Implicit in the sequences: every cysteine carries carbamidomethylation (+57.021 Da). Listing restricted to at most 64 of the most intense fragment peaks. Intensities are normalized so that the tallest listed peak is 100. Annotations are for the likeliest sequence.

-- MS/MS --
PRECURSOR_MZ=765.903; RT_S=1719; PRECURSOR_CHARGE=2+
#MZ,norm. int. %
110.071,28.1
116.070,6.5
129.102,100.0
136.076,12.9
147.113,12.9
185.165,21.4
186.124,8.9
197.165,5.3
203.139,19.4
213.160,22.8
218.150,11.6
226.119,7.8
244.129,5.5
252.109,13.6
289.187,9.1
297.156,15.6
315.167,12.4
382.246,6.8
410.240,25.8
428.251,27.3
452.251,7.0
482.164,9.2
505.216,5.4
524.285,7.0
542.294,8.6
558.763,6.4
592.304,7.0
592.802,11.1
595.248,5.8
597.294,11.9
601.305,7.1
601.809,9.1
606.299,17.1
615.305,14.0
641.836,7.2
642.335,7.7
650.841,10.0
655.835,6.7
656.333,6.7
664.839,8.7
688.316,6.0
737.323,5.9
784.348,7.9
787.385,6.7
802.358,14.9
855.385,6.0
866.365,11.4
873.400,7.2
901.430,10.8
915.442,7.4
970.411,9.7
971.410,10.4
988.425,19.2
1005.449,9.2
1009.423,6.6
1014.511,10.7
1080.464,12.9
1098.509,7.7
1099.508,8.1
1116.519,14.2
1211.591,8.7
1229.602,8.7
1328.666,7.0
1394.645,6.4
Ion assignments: y2 +LA (203.139); b3 +EGK (315.167); b4 +I (428.251); b5 +N (542.294); b8 +SED (873.400); b9 +D (988.425); b10 +K (1116.519); b10^2+ (558.763); b11 +I (1229.602); b11^2+ (615.305); b12 +V (1328.666); b12^2+ (664.839); b3-H2O (297.156); b4-H2O (410.240); b5-H2O (524.285); b8-H2O (855.385); b9-H2O (970.411); b10-H2O (1098.509); b11-H2O (1211.591); b11-H2O^2+ (606.299); b12-H2O^2+ (655.835); b12-H2O^2+ 13C (656.333); b9-H2O 13C (971.410); b10-H2O 13C (1099.508)
Best candidate: EGKINSEDDKIVLA, probability 99%
Modified residues: none; Chemical formula: C65H111N17O25; Intensity explained: 37%; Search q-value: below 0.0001; Residues the ladder does not order: E1-K3, S6-D8, L13-A14

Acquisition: The sample analysed here came from Prevotella intermedia ATCC 25611 = DSM 20706. Conditions of this sample: strain: ATCC 25611. Cleavage enzyme: trypsin. Mass spectrometer: Orbitrap Fusion Lumos.